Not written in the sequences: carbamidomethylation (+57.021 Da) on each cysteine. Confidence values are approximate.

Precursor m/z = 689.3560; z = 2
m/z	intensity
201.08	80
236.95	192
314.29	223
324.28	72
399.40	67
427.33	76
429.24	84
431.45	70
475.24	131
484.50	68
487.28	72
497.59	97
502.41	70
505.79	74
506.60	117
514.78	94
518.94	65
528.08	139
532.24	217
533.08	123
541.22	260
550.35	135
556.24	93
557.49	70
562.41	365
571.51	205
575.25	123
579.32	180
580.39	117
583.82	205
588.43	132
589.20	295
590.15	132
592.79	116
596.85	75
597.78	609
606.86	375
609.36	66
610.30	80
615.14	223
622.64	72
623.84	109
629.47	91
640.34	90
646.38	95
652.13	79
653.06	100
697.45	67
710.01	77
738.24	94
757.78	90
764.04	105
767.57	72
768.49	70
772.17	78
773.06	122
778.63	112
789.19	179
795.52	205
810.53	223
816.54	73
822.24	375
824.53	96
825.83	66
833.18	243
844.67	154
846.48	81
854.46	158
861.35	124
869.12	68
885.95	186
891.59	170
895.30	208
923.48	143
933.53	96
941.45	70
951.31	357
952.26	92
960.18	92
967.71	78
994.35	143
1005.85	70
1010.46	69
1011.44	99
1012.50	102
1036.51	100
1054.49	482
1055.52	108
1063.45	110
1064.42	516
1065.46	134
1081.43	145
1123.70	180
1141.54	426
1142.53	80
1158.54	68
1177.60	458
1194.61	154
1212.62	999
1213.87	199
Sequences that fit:
1) SIIIEHPTYSAF - very high
Mods: none
Taxon: Schizosaccharomyces pombe
Measured neutral mass: 1376.697 Da
Stretches of unproven order: S1-I2, H6-T8
Explained peaks: b11+ 1212.62 | y9+ 1064.42 | b9+ 1054.49 | y10+ 1177.60 | b10+ 1141.54 | b11++ 606.86 | y7+ 822.24 | y8+ 951.31 | y10++ 589.20 | b3+ 314.29 | y2+ 236.95 | b8+ 891.59 | b11-H2O+ 1194.61 | y9+ iso1 1065.46 | b9+ iso1 1055.52 | b9-H2O+ 1036.51 | b5+ 556.24 | y8+ iso1 952.26 | b10+ iso1 1142.53 | b2+ 201.08 | b4+ 427.33 | y4+ 487.28 | y3+ 324.28 | a4+ 399.40

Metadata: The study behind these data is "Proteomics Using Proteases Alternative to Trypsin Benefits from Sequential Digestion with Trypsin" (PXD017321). Sample source (organism): Schizosaccharomyces pombe OY26. The sample: strain: oy26; material: whole cell lysate; extract: in-gel digest with GluC. The peptides result from digestion with Glu-C. For these measurements the instrument was LTQ Orbitrap Elite and fragmentation was done by CID. Fragments were measured at unit resolution, so match them within 0.5 m/z.